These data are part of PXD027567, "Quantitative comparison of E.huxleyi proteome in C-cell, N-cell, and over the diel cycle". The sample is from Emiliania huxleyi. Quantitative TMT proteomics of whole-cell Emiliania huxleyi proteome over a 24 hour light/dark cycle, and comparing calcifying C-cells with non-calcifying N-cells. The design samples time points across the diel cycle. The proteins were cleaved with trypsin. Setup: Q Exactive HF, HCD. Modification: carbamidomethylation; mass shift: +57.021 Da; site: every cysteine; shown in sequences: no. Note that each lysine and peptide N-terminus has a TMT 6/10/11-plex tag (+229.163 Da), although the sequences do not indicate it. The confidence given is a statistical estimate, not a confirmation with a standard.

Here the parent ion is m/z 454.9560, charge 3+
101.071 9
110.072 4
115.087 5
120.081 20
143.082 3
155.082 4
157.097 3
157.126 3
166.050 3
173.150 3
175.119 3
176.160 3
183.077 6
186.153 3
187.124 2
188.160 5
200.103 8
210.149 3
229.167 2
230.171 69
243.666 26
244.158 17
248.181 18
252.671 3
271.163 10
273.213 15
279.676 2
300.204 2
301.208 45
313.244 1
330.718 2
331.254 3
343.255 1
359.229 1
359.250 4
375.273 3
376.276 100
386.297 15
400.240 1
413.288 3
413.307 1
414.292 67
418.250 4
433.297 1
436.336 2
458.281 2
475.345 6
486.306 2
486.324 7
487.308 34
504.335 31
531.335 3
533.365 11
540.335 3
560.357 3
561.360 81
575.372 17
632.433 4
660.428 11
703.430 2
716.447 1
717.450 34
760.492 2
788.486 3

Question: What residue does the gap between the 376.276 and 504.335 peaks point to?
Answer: Difference 128.059, in line with glutamine (Q) (residue mass 128.059).

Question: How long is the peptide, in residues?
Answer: A total of 9 residues.

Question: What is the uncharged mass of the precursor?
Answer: Take the m/z, subtract 1.00728, multiply what remains by 3, and you get 1361.846 Da.

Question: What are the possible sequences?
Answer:
1. AIFVGAAQK	secure, 99%

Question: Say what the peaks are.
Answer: 101.071 [immonium Q] | 115.087 [int AA-CO] | 120.081 [immonium F] | 143.082 [int AA] | 157.097 [int VG] | 200.103 [int AQ] | 230.171 [cleaved tag] | 244.158 [y2-NH3++] | 252.671 [y2++] | 273.213 [a1] | 279.676 [y3-NH3++] | 301.208 [b1] | 359.250 [y1-NH3] | 376.276 [y1] | 386.297 [a2] | 414.292 [b2] | 486.324 [y2-H2O] | 487.308 [y2-NH3] | 504.335 [y2] | 533.365 [a3] | 561.360 [b3] | 575.372 [y3] | 632.433 [a4] | 660.428 [b4] | 703.430 [y5] | 717.450 [b5] | 760.492 [a6] | 788.486 [b6]

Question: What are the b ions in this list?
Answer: b1, b2, b3, b4, b5 and b6.

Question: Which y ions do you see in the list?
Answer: y1, y2, y3 and y5.